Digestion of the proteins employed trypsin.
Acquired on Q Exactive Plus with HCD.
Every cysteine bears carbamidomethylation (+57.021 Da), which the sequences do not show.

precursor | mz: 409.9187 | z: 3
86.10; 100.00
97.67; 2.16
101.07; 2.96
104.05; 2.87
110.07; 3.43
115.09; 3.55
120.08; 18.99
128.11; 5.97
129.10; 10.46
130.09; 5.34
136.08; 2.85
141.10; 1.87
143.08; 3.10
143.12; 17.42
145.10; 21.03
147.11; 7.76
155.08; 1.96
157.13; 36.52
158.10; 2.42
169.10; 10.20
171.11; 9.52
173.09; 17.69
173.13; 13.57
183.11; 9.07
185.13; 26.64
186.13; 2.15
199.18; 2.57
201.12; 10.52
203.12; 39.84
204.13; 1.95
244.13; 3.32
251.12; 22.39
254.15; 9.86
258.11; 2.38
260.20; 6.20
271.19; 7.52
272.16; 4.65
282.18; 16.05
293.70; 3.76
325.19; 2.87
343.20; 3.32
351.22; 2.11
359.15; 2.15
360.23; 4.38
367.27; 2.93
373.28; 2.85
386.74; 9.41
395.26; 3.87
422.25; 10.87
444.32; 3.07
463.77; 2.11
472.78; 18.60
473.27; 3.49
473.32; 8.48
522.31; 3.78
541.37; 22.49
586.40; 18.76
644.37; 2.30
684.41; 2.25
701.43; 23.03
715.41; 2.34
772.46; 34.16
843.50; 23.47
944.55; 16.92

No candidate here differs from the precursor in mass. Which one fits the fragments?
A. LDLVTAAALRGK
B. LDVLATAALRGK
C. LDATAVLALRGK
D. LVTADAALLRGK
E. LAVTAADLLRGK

E. b and y ion matches: 5 for A, 5 for B, 5 for C, 8 for D and 16 for E.

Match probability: 99%
Assigned peaks:
m/z 147.11: y1
m/z 204.13: y2
m/z 360.23: y3
m/z 473.32: y4
m/z 586.40: y5
m/z 293.70: y5^2
m/z 701.43: y6
m/z 351.22: y6^2
m/z 772.46: y7
m/z 386.74: y7^2
m/z 843.50: y8
m/z 422.25: y8^2
m/z 944.55: y9
m/z 472.78: y9^2
m/z 522.31: y10^2
m/z 185.13: b2
m/z 129.10: y1-18
m/z 130.09: y1-17
m/z 684.41: y6-17
m/z 463.77: y9-18^2
m/z 157.13: a2
m/z 115.09: AA-28 internal
m/z 143.08: AA internal
m/z 143.12: AV-28 internal
m/z 145.10: TA-28 internal
m/z 155.08: TA-18 internal
m/z 171.11: AV internal
m/z 173.09: TA internal
m/z 173.13: VT-28 internal
m/z 183.11: VT-18 internal
m/z 201.12: VT internal
m/z 244.13: TAA internal
m/z 254.15: AVT-18 internal
m/z 258.11: AAD internal
m/z 272.16: AVT internal
m/z 359.15: TAAD internal
m/z 86.10: imm(L/I)